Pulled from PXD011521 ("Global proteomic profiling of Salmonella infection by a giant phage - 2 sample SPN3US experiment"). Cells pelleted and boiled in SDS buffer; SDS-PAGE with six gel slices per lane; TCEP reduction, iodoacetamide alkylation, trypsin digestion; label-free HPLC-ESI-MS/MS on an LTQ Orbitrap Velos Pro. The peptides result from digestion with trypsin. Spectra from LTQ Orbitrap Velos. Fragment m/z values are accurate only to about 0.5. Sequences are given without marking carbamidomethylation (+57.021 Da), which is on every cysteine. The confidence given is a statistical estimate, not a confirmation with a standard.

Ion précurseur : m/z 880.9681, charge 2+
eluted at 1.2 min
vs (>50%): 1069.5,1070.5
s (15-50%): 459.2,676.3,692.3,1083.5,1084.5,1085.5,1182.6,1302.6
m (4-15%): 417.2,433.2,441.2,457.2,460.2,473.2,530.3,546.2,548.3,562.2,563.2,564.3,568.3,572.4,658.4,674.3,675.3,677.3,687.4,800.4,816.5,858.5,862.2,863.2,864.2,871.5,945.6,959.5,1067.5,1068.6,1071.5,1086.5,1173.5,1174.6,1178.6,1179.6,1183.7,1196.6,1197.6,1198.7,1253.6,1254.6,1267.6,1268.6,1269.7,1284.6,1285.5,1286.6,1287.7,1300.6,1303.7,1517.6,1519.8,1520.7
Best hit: LQSYALP(ox)TALDIPTNK 0.70
Peak labels: 459.2 (y4+); 572.4 (y5+); 687.4 (y6+); 800.4 (y7+); 871.5 (y8+); 1085.5 (y10+); 1519.8 (y14+); 563.2 (b5+); 676.3 (b6+); 1302.6 (b12+); 441.2 (y4-H2O+); 1067.5 (y10-H2O+); 546.2 (b5-NH3+); 658.4 (b6-H2O+); 1284.6 (b12-H2O+); 460.2 (y4+ M+1); 677.3 (b6+ M+1); 1086.5 (y10+ M+1); 1303.7 (b12+ M+1); 1520.7 (y14+ M+1)